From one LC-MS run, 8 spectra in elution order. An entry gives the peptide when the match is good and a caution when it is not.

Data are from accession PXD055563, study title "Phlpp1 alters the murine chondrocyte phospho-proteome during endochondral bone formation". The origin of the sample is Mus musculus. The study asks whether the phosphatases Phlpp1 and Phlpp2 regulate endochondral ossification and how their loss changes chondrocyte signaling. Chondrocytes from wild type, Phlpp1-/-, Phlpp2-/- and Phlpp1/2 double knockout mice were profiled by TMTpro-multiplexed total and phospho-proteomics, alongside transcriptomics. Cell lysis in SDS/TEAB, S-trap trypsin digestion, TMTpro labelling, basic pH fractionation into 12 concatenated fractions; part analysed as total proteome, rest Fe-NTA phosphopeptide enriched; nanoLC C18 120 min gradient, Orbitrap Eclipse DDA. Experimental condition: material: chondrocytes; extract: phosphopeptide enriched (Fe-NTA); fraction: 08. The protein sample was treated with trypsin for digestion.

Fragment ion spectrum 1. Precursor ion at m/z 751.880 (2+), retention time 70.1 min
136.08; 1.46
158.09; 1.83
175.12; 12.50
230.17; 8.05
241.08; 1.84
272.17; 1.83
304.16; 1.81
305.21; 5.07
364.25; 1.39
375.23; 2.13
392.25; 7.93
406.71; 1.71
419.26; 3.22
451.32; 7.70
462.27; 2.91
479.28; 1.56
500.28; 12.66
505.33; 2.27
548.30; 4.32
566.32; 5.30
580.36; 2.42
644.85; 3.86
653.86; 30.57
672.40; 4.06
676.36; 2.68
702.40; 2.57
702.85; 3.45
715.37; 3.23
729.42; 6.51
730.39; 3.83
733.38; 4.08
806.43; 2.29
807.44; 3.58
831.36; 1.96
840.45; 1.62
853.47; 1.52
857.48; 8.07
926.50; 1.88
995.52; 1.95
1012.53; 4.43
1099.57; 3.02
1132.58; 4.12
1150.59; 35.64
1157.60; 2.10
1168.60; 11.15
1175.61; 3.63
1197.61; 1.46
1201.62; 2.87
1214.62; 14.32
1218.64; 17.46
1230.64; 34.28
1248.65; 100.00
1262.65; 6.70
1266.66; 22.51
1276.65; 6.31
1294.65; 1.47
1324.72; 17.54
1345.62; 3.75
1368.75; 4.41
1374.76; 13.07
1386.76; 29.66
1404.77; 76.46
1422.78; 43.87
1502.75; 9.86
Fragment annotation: y1 +R 175.12, y3 +SI 375.23, y4 +S 462.27, y6 +PL 672.40, y7 +G 729.42, y8 +Q 857.48, b1 +[TMTpro]-S 392.25, b2 +S 479.28, b5 +S[Phospho]QG 831.36, y1-NH3 158.09, y8-NH3 840.45, y9-H3PO4 926.50, b3-H3PO4 548.30, b4-H3PO4 676.36, b5-H3PO4 733.38, a1 364.25, precursor 1502.75, cleaved tag 305.21
Candidate: [TMTpro]-SSS[Phospho]QGPLSSIR (0.90)
Backbone bonds with an ion: 8 of 10; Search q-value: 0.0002; Protein: SH3 domain-containing protein 19 (Sh3d19, A0A571BEF4); Protein's organism: Mus musculus; Measured neutral mass: 1501.745 Da

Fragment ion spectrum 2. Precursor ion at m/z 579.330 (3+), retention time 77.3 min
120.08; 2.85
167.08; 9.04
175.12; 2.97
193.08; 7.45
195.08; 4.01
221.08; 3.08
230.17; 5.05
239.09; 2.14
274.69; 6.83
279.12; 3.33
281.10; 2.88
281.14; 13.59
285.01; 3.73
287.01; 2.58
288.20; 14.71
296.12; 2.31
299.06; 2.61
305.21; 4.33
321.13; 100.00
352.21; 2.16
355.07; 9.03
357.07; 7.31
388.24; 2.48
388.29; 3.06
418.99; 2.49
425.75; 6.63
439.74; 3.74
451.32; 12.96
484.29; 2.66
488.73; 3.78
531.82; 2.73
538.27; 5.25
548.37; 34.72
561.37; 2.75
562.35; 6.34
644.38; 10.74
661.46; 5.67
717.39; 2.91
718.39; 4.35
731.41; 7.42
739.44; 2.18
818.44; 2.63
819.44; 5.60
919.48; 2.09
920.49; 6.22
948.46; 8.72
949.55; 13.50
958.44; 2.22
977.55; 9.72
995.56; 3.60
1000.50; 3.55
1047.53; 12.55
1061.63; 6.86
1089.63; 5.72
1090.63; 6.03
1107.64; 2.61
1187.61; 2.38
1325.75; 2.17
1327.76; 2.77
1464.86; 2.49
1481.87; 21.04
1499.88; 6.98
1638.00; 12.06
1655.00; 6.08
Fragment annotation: y1 +K[TMTpro] 451.32, y2 +P 548.37, y2 2+ 274.69, y3 +L 661.46, b5 2+ 488.73, b6 2+ +V 538.27, b3-H3PO4 644.38, b4-H3PO4 731.41, b5-H2O 958.44, b5-H3PO4 2+ 439.74, b6-H3PO4 977.55, b7-H3PO4 1090.63, imm. F 120.08, cleaved tag 305.21
Candidate: [TMTpro]-RNS[Phospho]SFVLPK[TMTpro] (0.75); [TMTpro]-RNSS[Phospho]FVLPK[TMTpro] (0.20)
Protein: Ras and Rab interactor 2 (Rin2, Q9D684); Protein's organism: Mus musculus; Measured neutral mass: 1734.968 Da

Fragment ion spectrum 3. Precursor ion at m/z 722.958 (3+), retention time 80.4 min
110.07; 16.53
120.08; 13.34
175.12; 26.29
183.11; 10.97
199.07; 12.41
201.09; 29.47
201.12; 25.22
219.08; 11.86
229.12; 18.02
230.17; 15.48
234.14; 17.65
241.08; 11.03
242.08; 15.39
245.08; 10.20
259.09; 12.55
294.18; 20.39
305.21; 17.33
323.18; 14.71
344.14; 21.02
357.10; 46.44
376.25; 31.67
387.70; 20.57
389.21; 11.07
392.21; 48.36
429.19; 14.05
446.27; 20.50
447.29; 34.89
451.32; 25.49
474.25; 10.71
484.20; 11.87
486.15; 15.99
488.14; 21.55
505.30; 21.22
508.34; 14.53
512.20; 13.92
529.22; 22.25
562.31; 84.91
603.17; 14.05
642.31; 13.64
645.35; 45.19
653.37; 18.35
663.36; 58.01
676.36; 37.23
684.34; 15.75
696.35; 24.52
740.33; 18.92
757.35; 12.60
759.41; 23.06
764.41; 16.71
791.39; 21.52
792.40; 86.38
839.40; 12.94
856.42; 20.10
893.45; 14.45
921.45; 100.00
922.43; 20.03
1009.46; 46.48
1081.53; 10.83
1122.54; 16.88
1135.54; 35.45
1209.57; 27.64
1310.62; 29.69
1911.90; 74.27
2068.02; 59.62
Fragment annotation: b1 +[TMTpro]-A 376.25, b2 +A 447.29, b3 +D 562.31, b4 +T 663.36, b5 +E 792.40, b6 +E 921.45, b8 +VD 1135.54, y2-H2O 201.09, b4-H2O 645.35, a5 764.41, a6 893.45, internal-EVD 344.14, cleaved tag 305.21
Candidate: [TMTpro]-AADTEEVDIDMDS[Phospho]GDEA (0.90)
Backbone bonds with an ion: 7 of 16; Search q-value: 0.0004; Protein: Methyl-CpG-binding domain protein 2 (Mbd2, Q9Z2E1); Protein's organism: Mus musculus; Measured neutral mass: 2165.852 Da

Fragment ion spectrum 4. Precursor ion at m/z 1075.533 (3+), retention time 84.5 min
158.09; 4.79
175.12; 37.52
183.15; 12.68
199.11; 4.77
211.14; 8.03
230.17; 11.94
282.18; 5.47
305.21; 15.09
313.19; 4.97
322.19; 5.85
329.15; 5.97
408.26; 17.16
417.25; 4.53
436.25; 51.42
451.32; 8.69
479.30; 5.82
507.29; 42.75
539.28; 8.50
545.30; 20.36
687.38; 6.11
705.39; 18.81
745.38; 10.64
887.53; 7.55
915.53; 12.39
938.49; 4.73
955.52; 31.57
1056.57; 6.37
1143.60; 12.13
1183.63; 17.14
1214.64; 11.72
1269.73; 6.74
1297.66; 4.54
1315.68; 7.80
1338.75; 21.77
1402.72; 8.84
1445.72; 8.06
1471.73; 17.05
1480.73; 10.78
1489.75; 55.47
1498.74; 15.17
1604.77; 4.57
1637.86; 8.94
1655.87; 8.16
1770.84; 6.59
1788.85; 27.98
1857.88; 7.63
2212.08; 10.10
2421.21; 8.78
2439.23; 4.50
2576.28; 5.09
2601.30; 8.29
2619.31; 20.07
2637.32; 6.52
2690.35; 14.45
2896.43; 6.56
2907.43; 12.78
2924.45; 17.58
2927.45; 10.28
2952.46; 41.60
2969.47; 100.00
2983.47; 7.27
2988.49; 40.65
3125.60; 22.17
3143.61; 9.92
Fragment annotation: y1 +R 175.12, y3 +IE 417.25, y4 +Q 545.30, y6 +AE 745.38, y8 +PI 955.52, y9 +T 1056.57, y10 +S 1143.60, y11 +A 1214.64, y12 +T 1315.68, y13 +S 1402.72, y14 +S 1489.75, y15 +D 1604.77, y17 +PS 1788.85, b1 +[TMTpro]-M 436.25, b2 +A 507.29, b4 +PT 705.39, b6 +PI 915.53, b9 +PTR 1269.73, y1-NH3 158.09, y8-NH3 938.49, y12-H2O 1297.66, y14-H2O 1471.73, y17-H2O 1770.84, y18-H3PO4 1857.88, y21-H3PO4 2212.08, b4-H2O 687.38, b10-H3PO4 1338.75, b13-H3PO4 1637.86, a1 408.26, a2 479.30, a6 887.53, internal-PI-CO 183.15, internal-PT 199.11, internal-PI 211.14, internal-PIA 282.18, internal-AEQ 329.15, internal-PIAEQ 539.28, cleaved tag 305.21
Candidate: [TMTpro]-MAPTPIPTRS[Phospho]PSDSSTASTPIAEQIER (0.98)
Backbone bonds with an ion: 18 of 26; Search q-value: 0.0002; Protein: Drebrin (Dbn1, Q9QXS6); Protein's organism: Mus musculus; Measured neutral mass: 3223.577 Da

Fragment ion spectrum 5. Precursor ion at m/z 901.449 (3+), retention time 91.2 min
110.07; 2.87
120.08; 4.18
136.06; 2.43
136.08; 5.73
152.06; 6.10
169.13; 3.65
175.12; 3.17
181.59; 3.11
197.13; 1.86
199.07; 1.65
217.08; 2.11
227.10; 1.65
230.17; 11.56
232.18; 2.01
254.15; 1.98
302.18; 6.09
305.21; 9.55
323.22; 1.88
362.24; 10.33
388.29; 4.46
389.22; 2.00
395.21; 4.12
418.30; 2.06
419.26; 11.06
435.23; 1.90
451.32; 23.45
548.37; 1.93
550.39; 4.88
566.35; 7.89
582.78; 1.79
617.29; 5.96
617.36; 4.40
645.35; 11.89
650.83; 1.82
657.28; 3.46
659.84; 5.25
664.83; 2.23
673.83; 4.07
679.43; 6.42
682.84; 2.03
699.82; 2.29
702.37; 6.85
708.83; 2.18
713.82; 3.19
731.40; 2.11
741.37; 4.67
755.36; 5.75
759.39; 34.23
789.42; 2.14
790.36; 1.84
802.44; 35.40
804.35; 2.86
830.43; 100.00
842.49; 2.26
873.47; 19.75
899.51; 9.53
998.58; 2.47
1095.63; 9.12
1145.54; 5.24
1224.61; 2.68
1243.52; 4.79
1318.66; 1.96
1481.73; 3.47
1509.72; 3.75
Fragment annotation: y1 +K[TMTpro] 451.32, y2 +D 566.35, y3 +L 679.43, y4 +Y 842.49, y5 +G 899.51, y6 +V 998.58, y7 +P 1095.63, b12 2+ 804.35, b5-H3PO4 789.42, b5-H3PO4 2+ 395.21, b10-H3PO4 2+ 617.29, b10-H2O 2+ 657.28, b11-H3PO4 2+ 673.83, b11-H2O 2+ 713.82, b12-H3PO4 1509.72, b12-H3PO4 2+ 755.36, internal-PVG 254.15, imm. Y 136.08, cleaved tag 305.21
Candidate: [TMTpro]-S[Phospho]DRGSGQGDSLYPVGYLDK[TMTpro] (0.45); [TMTpro]-SDRGSGQGDS[Phospho]LYPVGYLDK[TMTpro] (0.40); [TMTpro]-SDRGS[Phospho]GQGDSLYPVGYLDK[TMTpro] (0.10)
Protein: ER membrane protein complex subunit 4 (Emc4, Q9CZX9); Protein's organism: Mus musculus; Measured neutral mass: 2701.325 Da

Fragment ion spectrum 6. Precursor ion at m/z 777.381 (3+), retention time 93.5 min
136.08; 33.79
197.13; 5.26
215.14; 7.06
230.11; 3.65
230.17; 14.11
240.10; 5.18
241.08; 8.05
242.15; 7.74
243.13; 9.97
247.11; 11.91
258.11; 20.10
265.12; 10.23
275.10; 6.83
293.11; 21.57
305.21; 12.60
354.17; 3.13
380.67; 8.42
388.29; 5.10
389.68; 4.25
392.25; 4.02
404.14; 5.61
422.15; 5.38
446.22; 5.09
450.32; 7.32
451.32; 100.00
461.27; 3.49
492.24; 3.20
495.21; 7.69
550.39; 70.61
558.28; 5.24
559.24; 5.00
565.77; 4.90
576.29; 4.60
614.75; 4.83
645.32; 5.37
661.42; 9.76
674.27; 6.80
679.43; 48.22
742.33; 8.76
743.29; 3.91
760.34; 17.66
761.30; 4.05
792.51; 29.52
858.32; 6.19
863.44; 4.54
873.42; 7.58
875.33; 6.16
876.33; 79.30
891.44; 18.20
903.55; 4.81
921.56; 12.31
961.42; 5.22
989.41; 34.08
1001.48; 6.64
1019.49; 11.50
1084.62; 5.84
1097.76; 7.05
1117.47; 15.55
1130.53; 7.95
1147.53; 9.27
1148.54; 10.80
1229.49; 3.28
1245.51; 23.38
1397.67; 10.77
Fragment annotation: y1 +K[TMTpro] 451.32, y2 +V 550.39, y3 +E 679.43, y4 +L 792.51, y5 +E 921.56, y6 +Y 1084.62, b1 +[TMTpro]-S 392.25, b2 +S[Phospho] 559.24, b3 +D 674.27, b4 +S 761.30, b5 +D 876.33, b6 +L 989.41, b7 +Q 1117.47, y3-H2O 661.42, y5-H2O 903.55, b2-H3PO4 461.27, b3-H3PO4 576.29, b4-H2O 743.29, b5-H2O 858.32, b6-H3PO4 891.44, b7-H3PO4 1019.49, b8-H3PO4 1148.54, b8-NH3 1229.49, a6 961.42, internal-EL-CO 215.14, internal-QE-CO 230.11, internal-QE-H2O 240.10, internal-LQ 242.15, internal-EL 243.13, internal-QE 258.11, internal-EY-CO 265.12, internal-EY-H2O 275.10, internal-EY 293.11, internal-EYE-H2O 404.14, internal-EYE 422.15, imm. Y 136.08, cleaved tag 305.21
Candidate: [TMTpro]-SS[Phospho]DSDLQEYELEVK[TMTpro] (0.95)
Backbone bonds with an ion: 13 of 13; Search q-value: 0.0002; Protein: Fibronectin type III domain-containing protein 3B (Fndc3b, Q6NWW9); Protein's organism: Mus musculus; Measured neutral mass: 2329.121 Da

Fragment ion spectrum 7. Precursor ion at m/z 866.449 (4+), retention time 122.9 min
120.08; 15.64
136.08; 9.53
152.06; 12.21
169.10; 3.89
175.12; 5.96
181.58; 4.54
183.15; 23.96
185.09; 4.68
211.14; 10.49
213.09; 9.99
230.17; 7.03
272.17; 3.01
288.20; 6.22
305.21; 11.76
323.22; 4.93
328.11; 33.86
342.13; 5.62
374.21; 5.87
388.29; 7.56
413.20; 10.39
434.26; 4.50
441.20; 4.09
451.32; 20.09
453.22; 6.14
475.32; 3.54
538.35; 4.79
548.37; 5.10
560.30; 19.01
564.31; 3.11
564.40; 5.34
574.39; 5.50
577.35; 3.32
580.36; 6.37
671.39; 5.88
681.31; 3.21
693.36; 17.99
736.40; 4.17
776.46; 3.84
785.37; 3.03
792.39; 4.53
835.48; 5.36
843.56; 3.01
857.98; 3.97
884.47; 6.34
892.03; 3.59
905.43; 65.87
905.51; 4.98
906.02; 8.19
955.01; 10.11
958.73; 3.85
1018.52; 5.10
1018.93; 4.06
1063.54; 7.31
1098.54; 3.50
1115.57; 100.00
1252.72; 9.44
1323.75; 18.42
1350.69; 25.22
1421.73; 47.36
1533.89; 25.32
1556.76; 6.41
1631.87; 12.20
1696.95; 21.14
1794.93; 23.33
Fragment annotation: y1 +R 175.12, y2 +L 288.20, y4 +FE 564.31, y5 +E 693.36, y7 +PD 905.43, y7 2+ 453.22, y8 +I 1018.52, y9 +P 1115.57, b1 +[TMTpro]-E 434.26, b6 1350.69, b7 +A 1421.73, b9 +PI 1631.87, b10 +Y 1794.93, y9-NH3 1098.54, b3-H3PO4 560.30, b6-H3PO4 1252.72, b7-H3PO4 1323.75, b9-H3PO4 1533.89, b10-H3PO4 1696.95, internal-AP 169.10, internal-PI-CO 183.15, internal-PD-CO 185.09, internal-PI 211.14, internal-PD 213.09, internal-PDD 328.11, internal-PDE 342.13, internal-PIY 374.21, internal-IPDD 441.20, imm. F 120.08, imm. Y 136.08, cleaved tag 305.21
Candidate: [TMTpro]-EGS[Phospho]PYK[TMTpro]APIYIPDDIPIPDEFELR (0.99)
Backbone bonds with an ion: 12 of 23; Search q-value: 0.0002; Protein: Histone-lysine N-methyltransferase MECOM (Mecom, P14404); Protein's organism: Mus musculus; Measured neutral mass: 3461.767 Da

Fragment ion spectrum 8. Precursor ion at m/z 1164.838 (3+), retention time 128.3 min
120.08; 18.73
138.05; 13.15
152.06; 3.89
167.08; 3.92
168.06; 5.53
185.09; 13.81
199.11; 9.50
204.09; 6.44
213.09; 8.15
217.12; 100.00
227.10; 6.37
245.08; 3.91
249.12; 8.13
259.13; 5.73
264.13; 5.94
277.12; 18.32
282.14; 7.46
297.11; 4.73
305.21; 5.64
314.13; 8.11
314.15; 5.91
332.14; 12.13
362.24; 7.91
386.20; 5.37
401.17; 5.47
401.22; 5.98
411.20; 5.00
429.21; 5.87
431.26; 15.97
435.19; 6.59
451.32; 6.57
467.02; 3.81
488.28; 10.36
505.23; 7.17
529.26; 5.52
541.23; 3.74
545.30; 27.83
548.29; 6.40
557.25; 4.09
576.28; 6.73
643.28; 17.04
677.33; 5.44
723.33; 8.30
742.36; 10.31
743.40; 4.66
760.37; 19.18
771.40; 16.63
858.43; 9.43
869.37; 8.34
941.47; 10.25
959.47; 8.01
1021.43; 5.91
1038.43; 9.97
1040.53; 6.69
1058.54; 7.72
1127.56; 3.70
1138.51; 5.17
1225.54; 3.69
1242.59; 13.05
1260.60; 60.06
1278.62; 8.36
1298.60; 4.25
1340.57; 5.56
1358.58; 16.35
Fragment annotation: y2 +PT 217.12, y3 +D 332.14, b1 +[TMTpro]-G 362.24, b4 +S[Phospho]GG 643.28, b6 +PE 869.37, b11 1358.58, y2-H2O 199.11, y3-H2O 314.13, b2-H3PO4 431.26, b3-H3PO4 488.28, b4-H3PO4 545.30, b6-H3PO4 771.40, b7-H3PO4 858.43, b8-H3PO4 959.47, b9-H3PO4 1058.54, b9-H2O 1138.51, b10-H2O 1225.54, b11-H3PO4 1260.60, b11-H2O 1340.57, internal-PS-H2O 167.08, internal-PS 185.09, internal-DP 213.09, internal-PE 227.10, internal-FT 249.12, internal-PPS-H2O 264.13, internal-FE 277.12, internal-PPS 282.14, internal-PTSD 401.17, internal-PPSF 429.21, internal-FELD 505.23, internal-PTSDGV 557.25, internal-PPSFF 576.28, internal-PPSFFT 677.33, imm. F 120.08, cleaved tag 305.21
Candidate: [TMTpro]-GS[Phospho]GGPESTVSDPPSFFTT[Phospho]PTSDGVFELDPT (0.45); [TMTpro]-GS[Phospho]GGPESTVSDPPSFFTTPTS[Phospho]DGVFELDPT (0.20); [TMTpro]-GS[Phospho]GGPESTVSDPPS[Phospho]FFTTPTSDGVFELDPT (0.10); [TMTpro]-GS[Phospho]GGPESTVSDPPSFFT[Phospho]TPTSDGVFELDPT (0.10)
Measured neutral mass: 3491.492 Da